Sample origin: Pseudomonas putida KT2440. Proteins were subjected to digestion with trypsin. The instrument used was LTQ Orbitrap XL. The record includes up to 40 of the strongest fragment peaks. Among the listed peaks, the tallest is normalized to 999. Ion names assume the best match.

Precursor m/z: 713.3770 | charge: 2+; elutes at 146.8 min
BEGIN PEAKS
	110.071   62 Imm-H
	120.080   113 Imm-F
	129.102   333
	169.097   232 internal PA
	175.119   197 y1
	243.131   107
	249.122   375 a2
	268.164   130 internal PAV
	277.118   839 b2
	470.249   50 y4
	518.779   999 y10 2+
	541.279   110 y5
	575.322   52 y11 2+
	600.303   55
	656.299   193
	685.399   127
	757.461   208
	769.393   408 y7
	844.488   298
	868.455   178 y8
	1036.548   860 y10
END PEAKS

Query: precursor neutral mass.
The value is 1424.739 Da, the product of (m/z − 1.00728) and 2.

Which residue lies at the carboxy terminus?
Arginine [R].

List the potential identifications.
EFLPAVIDAAHSR (confident)

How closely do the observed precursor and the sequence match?
theoretical_mz=713.3779; error=-1.2 ppm.

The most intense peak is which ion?
Ion y10 2+ is the peak at m/z 518.779: the last 10 residues (PAVIDAAHSR), charge 2+.

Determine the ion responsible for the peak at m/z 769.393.
mz=769.393; ion=y7; description=the last 7 residues (IDAAHSR), charge 1+